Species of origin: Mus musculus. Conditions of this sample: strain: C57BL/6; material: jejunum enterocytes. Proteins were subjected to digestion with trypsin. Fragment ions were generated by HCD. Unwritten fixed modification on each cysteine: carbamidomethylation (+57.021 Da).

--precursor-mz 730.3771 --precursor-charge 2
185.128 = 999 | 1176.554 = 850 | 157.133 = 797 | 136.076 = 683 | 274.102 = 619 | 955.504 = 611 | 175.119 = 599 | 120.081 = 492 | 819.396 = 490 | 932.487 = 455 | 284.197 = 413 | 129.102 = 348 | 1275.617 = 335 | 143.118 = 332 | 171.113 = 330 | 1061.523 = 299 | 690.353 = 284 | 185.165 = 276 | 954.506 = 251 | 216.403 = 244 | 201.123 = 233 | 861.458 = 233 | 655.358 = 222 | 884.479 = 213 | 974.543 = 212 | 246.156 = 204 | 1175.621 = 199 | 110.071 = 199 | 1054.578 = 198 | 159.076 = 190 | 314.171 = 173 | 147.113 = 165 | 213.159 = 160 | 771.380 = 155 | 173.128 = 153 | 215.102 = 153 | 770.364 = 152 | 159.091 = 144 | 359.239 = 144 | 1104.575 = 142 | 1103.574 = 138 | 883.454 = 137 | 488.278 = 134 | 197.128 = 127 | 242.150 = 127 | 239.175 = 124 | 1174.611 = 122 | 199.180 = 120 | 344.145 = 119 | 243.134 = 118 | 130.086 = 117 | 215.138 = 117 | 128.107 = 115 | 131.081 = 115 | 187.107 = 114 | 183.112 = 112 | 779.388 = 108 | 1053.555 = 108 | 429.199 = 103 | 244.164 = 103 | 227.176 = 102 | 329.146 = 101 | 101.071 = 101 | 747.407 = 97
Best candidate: ALVDELEW[Oxidation]EIAR (confidence 90%)
Elemental formula: C65H102N16O22; Precursor error: +2.9 ppm; Matched intensity: 40%; Bonds covered: 10 of 11; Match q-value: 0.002; From protein: Protein canopy homolog 2 (Cnpy2, Q9QXT0); Neutral mass: 1458.740 Da; Residues whose order the peaks leave open: A1-L2
Interpreted peaks: 157.13 = a2, 159.09 = imm W, 175.12 = y1, 185.13 = b2, 246.16 = y2, 284.20 = b3, 314.17 = EIA internal, 344.15 = VDE internal, 359.24 = y3, 488.28 = y4, 690.35 = y5, 819.40 = y6, 932.49 = y7, 1061.52 = y8, 1176.55 = y9, 1275.62 = y10